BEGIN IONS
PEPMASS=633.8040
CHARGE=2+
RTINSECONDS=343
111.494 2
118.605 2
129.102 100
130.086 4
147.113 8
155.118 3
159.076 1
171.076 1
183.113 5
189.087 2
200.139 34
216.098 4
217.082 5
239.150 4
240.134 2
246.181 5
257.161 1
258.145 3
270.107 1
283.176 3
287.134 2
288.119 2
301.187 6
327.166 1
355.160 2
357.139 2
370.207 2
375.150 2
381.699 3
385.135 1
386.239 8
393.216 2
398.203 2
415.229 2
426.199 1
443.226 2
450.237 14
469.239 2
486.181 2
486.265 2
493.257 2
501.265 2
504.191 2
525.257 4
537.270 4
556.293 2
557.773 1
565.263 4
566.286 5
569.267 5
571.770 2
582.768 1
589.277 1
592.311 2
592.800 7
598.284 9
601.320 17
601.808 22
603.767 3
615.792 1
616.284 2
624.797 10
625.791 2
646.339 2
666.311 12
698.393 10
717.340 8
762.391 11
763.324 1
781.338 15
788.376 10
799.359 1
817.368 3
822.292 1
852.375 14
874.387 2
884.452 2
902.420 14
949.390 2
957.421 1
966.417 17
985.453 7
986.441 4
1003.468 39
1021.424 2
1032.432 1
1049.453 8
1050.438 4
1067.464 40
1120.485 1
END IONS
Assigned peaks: y1 = 147.113, y2 = 246.181, y3 = 393.216, y4 = 450.237, y5 = 565.263, y6 = 666.311, y7 = 781.338, y8 = 852.375, y9 = 966.417, y10 = 1067.464, y11(2+) = 598.284, b2 = 200.139, b3 = 301.187, b4 = 415.229, b5 = 486.265, b8 = 817.368, b9 = 874.387, b10 = 1021.424, b11 = 1120.485, y1-H2O = 129.102, y1-NH3 = 130.086, y4-CH4SO = 386.239, y5-CH4SO = 501.265, y7-CH4SO = 717.340, y7-H2O = 763.324, y8-CH4SO = 788.376, y9-CH4SO = 902.420, y9-NH3 = 949.390, y10-CH4SO = 1003.468, y10-H2O = 1049.453, y10-NH3 = 1050.438, y11-CH4SO(2+) = 566.286, y11-H2O(2+) = 589.277, b2-NH3 = 183.113, b3-H2O = 283.176, b4-NH3 = 398.203, b5-NH3 = 469.239, b8-H2O = 799.359, b10-CH4SO = 957.421, prec-H2O(2+) = 624.797, int(ADT-H2O) = 270.107, int(TNA) = 287.134, int(ADT) = 288.119
Proposed sequence: AKTNADTDGM[Oxidation]VK
Estimated confidence: 0.99
Lower-ranked matches: nothing close
Mods: oxidation on M10; Molecular formula: C50H87N15O21S; Backbone bonds with an ion: 11 of 11; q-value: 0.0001; From protein: Dihydrolipoyl dehydrogenase, mitochondrial (DLD, P09622); Protein's organism: Homo sapiens; Observed mass: 1265.593 Da

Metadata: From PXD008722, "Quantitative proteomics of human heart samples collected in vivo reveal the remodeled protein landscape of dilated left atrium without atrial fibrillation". Sampled organism(s): Homo sapiens. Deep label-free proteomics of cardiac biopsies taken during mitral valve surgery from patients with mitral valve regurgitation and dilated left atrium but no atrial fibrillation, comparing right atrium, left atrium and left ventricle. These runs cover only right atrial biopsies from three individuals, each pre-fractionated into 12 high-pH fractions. Sample conditions: material: right atrium biopsy; clinical group: mitral valve regurgitation; fraction: 2. The digestion used trypsin. Fragmentation was carried out by HCD, with Q Exactive as the instrument.